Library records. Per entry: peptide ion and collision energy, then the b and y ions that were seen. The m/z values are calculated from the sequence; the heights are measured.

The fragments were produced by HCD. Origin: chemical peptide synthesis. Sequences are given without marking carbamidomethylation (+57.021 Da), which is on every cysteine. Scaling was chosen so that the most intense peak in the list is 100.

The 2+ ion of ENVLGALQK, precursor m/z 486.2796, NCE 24
147.113 6 y1+
244.093 25 b2+
275.171 5 y2+
315.203 4 y6++
343.161 16 b3+
364.737 3 y7++
388.255 7 y3+
456.245 2 b4+
459.293 8 y4+
516.314 100 y5+
629.398 64 y6+
728.466 20 y7+
842.509 1 y8+

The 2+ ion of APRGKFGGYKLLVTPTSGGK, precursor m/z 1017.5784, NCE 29
204.134 3 y2+
261.156 5 y3+
325.198 5 b3+
348.188 14 y4+
449.235 3 y5+
546.288 100 y6+
644.880 6 b12++
647.336 61 y7+
657.383 4 b6+
744.938 17 b14++
746.404 16 y8+
771.426 2 b8+
843.988 7 b16++
859.488 13 y9+
887.504 8 b17++
916.015 9 b18++
933.533 8 y18++
934.489 5 b9+
944.526 17 b19++
972.572 11 y10+
1062.584 9 b10+
1175.668 15 b11+
1288.752 12 b12+
1387.821 36 b13+
1488.869 24 b14+

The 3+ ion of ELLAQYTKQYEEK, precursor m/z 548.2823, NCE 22
243.134 6 b2+
276.155 3 y2+
412.711 3 y6++
463.235 4 y7++
544.767 28 y8++
568.261 3 y4+
608.796 37 y9++
644.314 100 y10++
696.320 3 y5+
700.856 55 y11++
757.398 2 y12++

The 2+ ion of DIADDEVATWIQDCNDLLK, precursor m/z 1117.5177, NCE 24
147.113 3 y1+
229.118 13 b2+
300.155 4 b3+
373.281 3 y3+
415.182 4 b4+
530.209 6 b5+
659.252 29 b6+
758.320 35 b7+
762.381 13 y6+
829.357 33 b8+
877.408 36 y7+
930.405 30 b9+
1005.467 71 y8+
1116.484 17 b10+
1118.551 100 y9+
1229.568 15 b11+
1304.630 83 y10+
1405.678 88 y11+
1476.715 98 y12+
1575.784 14 y13+

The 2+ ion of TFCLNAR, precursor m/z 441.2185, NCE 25
175.119 1 y1+
246.156 1 y2+
249.123 15 b2+
317.160 10 y5++
360.199 8 y3+
390.695 12 y6++
409.154 3 b3+
473.283 21 y4+
633.314 100 y5+
780.382 5 y6+

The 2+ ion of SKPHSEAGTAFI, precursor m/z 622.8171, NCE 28
132.102 15 y1+
216.134 14 b2+
279.170 56 y2+
448.217 15 b9++
450.246 7 b4+
483.736 57 b10++
557.270 48 b11++
666.321 5 b6+
737.358 5 b7+
794.379 3 b8+
795.388 3 y8+
895.427 13 b9+
966.464 100 b10+
1029.500 16 y10+
1113.532 27 b11+

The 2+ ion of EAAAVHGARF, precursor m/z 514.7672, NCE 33
166.086 11 y1+
201.087 21 b2+
272.124 22 b3+
294.156 33 y5++
322.187 2 y2+
343.161 20 b4+
343.690 12 y6++
379.209 12 y7++
393.224 4 y3+
414.727 23 y8++
432.228 14 b9++
442.230 2 b5+
450.246 65 y4+
579.289 4 b6+
587.305 100 y5+
686.373 37 y6+
757.410 32 y7+
828.448 25 y8+
899.485 2 y9+

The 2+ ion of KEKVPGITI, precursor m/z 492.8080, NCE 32
132.102 25 y1+
233.150 100 y2+
258.145 6 b2+
346.234 1 y3+
376.737 14 b7++
386.240 8 b3+
427.261 23 b8++
485.308 24 b4+
500.308 34 y5+
582.361 1 b5+
599.376 3 y6+
639.382 8 b6+
727.471 5 y7+
752.466 54 b7+
853.514 14 b8+
856.514 9 y8+

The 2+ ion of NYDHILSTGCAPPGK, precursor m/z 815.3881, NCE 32
147.113 7 y1+
204.134 3 y2+
278.114 6 b2+
301.187 28 y3+
393.140 3 b3+
398.240 100 y4+
469.277 6 y5+
530.199 26 b4+
619.322 6 y12++
643.283 25 b5+
676.835 4 y13++
686.329 6 y7+
756.367 13 b6+
758.367 2 y14++
787.377 3 y8+
843.400 3 b7+
874.409 15 y9+
987.493 25 y10+
1100.577 9 y11+
1161.499 4 b10+
1232.536 19 b11+
1237.636 2 y12+

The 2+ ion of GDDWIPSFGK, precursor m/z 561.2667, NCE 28
173.056 6 b2+
204.134 4 y2+
288.083 8 b3+
351.203 5 y3+
438.235 4 y4+
474.162 16 b4+
535.287 100 y5+
587.246 8 b5+
648.372 29 y6+
834.451 8 y7+
949.478 5 y8+

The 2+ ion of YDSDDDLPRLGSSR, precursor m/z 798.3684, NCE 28
175.119 4 y1+
279.098 2 b2+
386.725 6 y7++
406.204 2 y4+
443.267 71 y8++
500.780 36 y9++
519.289 3 y5+
558.294 33 y10++
615.807 1 y11++
659.323 100 y12++
711.210 6 b6+
716.837 2 y13++
772.442 3 y7+
824.294 2 b7+
885.526 5 y8+
1077.448 1 b9+
1421.618 1 b13+

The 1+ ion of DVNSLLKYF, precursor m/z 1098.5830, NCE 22
329.150 4 y2+
416.178 6 b4+
457.245 24 y3+
529.262 25 b5+
570.329 14 y4+
642.346 48 b6+
770.441 17 b7+
884.488 5 y7+
933.504 100 b8+
983.556 5 y8+

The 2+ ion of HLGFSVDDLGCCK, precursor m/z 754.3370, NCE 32
147.113 5 y1+
251.150 100 b2+
307.143 25 y2+
308.172 9 b3+
455.240 8 b4+
467.174 17 y3+
524.196 36 y4+
542.272 3 b5+
637.280 36 y5+
641.341 3 b6+
685.808 1 y12++
752.307 19 y6+
756.367 5 b7+
867.333 16 y7+
871.394 16 b8+
966.402 7 y8+
984.479 4 b9+
1041.500 5 b10+
1053.434 19 y9+
1200.502 8 y10+
1201.531 7 b11+
1257.524 66 y11+
1370.608 18 y12+

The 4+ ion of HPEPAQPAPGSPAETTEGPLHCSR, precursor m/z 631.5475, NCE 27
235.119 2 b2+
266.629 2 b5++
330.659 17 b6++
364.162 2 b3+
379.185 15 b7++
414.704 4 b8++
422.182 2 y3+
461.214 1 b4+
485.561 1 y13+++
532.251 9 b5+
559.241 1 y4+
565.930 24 y16+++
621.960 3 y18+++
660.310 49 b6+
727.838 12 y13++
769.377 2 y6+
771.354 4 y14++
799.865 5 y15++
826.399 4 y7+
828.400 8 b8+
848.391 100 y16++
849.392 49 b17++
883.910 2 y17++
932.436 7 y18++
955.441 1 y8+
1056.489 1 y9+
1157.537 2 y10+